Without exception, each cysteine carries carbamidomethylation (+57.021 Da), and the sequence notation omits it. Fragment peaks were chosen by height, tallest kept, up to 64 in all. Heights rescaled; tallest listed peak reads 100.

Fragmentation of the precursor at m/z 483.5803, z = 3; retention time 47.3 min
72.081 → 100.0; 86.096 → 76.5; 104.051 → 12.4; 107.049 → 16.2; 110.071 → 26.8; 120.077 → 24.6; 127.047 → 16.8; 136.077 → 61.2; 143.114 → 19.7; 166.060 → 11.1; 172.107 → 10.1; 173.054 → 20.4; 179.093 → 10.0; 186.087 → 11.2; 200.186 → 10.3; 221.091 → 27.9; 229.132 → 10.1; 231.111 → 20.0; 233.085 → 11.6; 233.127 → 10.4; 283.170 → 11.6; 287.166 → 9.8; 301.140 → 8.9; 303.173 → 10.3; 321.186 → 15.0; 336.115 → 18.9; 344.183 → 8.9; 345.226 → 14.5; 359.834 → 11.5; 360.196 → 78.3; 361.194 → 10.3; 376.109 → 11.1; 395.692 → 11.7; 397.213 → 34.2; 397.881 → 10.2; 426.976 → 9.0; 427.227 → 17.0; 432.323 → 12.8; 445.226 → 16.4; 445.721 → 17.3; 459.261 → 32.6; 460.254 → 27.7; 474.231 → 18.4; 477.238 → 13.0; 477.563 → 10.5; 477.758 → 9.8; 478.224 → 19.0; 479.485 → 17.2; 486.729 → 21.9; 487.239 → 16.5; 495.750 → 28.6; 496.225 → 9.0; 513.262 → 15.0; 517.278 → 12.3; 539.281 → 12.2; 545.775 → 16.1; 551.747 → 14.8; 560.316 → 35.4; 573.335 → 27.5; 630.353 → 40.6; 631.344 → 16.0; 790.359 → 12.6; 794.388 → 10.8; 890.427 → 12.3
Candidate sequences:
1) (pyro)-QFISHGHVTVGGAR	90%
Mods: cyclisation to pyroglutamate on the N-terminus
Molecular formula: C64H97N21O18
Theoretical neutral mass: 1447.7320 Da
Intensity explained: 43%
Backbone bonds with an ion: 7 of 13
Taxon: Haloferax mediterranei
Peak identities:
72.081 → 100.0 "V immonium"; 86.096 → 76.5 "L/I immonium"; 104.051 → 12.4 "none"; 107.049 → 16.2 "none"; 110.071 → 26.8 "H immonium"; 120.077 → 24.6 "none"; 127.047 → 16.8 "none"; 136.077 → 61.2 "none"; 143.114 → 19.7 "none"; 166.060 → 11.1 "none"; 172.107 → 10.1 "none"; 173.054 → 20.4 "none"; 179.093 → 10.0 "none"; 186.087 → 11.2 "internal-GGA"; 200.186 → 10.3 "none"; 221.091 → 27.9 "none"; 229.132 → 10.1 "y(2)-17"; 231.111 → 20.0 "a(2)"; 233.085 → 11.6 "none"; 233.127 → 10.4 "none"; 283.170 → 11.6 "none"; 287.166 → 9.8 "none"; 301.140 → 8.9 "none"; 303.173 → 10.3 "y(3)"; 321.186 → 15.0 "y(7)-18^2"; 336.115 → 18.9 "none"; 344.183 → 8.9 "none"; 345.226 → 14.5 "none"; 359.834 → 11.5 "none"; 360.196 → 78.3 "y(4)"; 361.194 → 10.3 "none"; 376.109 → 11.1 "none"; 395.692 → 11.7 "b(7)^2"; 397.213 → 34.2 "none"; 397.881 → 10.2 "none"; 426.976 → 9.0 "none"; 427.227 → 17.0 "y(9)^2"; 432.323 → 12.8 "none"; 445.226 → 16.4 "b(8)^2"; 445.721 → 17.3 "none"; 459.261 → 32.6 "y(5)"; 460.254 → 27.7 "none"; 474.231 → 18.4 "none"; 477.238 → 13.0 "none"; 477.563 → 10.5 "none"; 477.758 → 9.8 "none"; 478.224 → 19.0 "none"; 479.485 → 17.2 "none"; 486.729 → 21.9 "b(9)-18^2"; 487.239 → 16.5 "b(9)-17^2"; 495.750 → 28.6 "b(9)^2"; 496.225 → 9.0 "none"; 513.262 → 15.0 "none"; 517.278 → 12.3 "none"; 539.281 → 12.2 "y(11)^2"; 545.775 → 16.1 "none"; 551.747 → 14.8 "none"; 560.316 → 35.4 "y(6)"; 573.335 → 27.5 "none"; 630.353 → 40.6 "none"; 631.344 → 16.0 "none"; 790.359 → 12.6 "b(7)"; 794.388 → 10.8 "none"; 890.427 → 12.3 "none"

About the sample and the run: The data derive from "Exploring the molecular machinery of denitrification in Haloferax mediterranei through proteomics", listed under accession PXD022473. Organism: Haloferax mediterranei ATCC 33500. Digested with trypsin. Fragmentation used: CID.